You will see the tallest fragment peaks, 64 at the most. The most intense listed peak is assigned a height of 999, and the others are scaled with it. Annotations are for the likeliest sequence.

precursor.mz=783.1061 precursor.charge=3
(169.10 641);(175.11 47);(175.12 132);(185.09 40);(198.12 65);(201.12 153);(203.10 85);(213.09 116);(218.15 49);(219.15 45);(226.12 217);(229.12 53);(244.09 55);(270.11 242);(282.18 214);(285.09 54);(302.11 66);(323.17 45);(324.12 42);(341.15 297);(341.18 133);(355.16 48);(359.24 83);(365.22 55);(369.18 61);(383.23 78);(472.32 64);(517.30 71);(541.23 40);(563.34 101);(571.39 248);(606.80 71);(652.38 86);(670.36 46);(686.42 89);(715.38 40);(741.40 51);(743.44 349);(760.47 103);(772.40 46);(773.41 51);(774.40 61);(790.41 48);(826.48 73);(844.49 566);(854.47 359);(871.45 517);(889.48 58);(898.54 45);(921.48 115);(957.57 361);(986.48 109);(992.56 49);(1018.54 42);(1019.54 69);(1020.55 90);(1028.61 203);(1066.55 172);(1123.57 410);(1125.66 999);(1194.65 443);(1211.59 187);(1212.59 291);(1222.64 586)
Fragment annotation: 169.10 = internal PA, 175.11 = a2, 175.12 = y1, 185.09 = b2-H2O, 203.10 = b2, 213.09 = internal PD, 270.11 = internal PDG, 282.18 = internal ALP, 359.24 = y3, 369.18 = internal PDGV, 383.23 = internal PALT, 472.32 = y4, 563.34 = y11++, 571.39 = y5, 652.38 = internal PVRDAL, 670.36 = b6, 686.42 = y6, 741.40 = b7, 743.44 = y7, 826.48 = y8-H2O, 844.49 = y8, 854.47 = b8, 957.57 = y9, 1028.61 = y10, 1066.55 = b10, 1123.57 = b11, 1125.66 = y11, 1194.65 = a12, 1222.64 = b12
Plausible peptides:
  TTPVRDALPDGVPALTGDVLAIR - 99%
Calculated mass: 2346.2907 Da; Error: +2.5 ppm; Share of listed intensity explained: 67%; Bonds covered: 16 of 22; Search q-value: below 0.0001; Order not fixed by the main ion series: P3-D6, P9-D10, A21-I22
Further peaks fit a co-eluting peptide: FTGGIGTVGVFVPQDPGAEGELAK, charge 3, m/z 782.74; its peaks: 218.15 = y2, 517.30 = y5, 774.40 = y8, 790.41 = b9, 871.45 = y9, 889.48 = b10, 986.48 = y10, 1211.59 = y12

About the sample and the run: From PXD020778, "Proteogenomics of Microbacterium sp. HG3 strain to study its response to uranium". The sample under study is from Microbacterium sp. The sample: strain: HG3. For digestion, trypsin was used. MS/MS acquired on Q Exactive HF.